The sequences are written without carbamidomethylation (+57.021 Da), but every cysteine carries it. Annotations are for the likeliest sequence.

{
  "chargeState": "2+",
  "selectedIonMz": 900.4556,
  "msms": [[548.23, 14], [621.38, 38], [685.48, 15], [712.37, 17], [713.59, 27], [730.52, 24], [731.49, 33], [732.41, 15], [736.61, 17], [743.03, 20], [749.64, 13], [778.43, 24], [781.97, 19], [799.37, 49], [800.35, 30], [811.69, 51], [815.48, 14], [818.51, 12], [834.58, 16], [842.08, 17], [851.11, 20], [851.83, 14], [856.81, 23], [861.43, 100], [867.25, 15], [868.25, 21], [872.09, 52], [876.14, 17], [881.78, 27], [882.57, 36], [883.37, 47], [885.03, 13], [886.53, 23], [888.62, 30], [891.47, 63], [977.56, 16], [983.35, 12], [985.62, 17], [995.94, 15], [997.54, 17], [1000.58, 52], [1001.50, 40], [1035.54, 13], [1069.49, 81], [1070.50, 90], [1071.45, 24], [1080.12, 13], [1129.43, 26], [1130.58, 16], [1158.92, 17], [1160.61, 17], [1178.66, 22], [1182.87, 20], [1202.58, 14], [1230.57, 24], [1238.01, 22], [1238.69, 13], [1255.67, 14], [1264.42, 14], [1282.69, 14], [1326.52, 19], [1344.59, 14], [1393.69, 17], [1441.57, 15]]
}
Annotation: 891.47 is prec-H2O++ | 1000.58 is y9 | 799.37 is y7 | 1129.43 is y10 | 1230.57 is y11 | 1393.69 is b13-H2O | 1130.58 is y10 M+1 | 1344.59 is y12 | 1282.69 is b12 | 983.35 is b9-H2O or y9-NH3
Best hit: IDVQNTESNPALEEIK - 90%
Elemental formula: C76H126N20O30 | Monoisotopic mass: 1798.8949 Da | Error: +1.0 ppm | Bonds covered: 6 of 15 | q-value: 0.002 | From protein: Acireductone dioxygenase (KP509_17G077600, A0A8T2SZR5) | Protein positions: 47-62

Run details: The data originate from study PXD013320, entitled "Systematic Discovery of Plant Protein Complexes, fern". The sample comes from Ceratopteris richardii. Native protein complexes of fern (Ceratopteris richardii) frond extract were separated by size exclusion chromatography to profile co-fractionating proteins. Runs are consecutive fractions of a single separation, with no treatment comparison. The sample: run type: fraction series; material: frond extract; extract: native extract, size exclusion chromatography. Cleaved with trypsin. Mass spectrometer used: Orbitrap Fusion. Expect fragment mass errors of up to 0.5 m/z.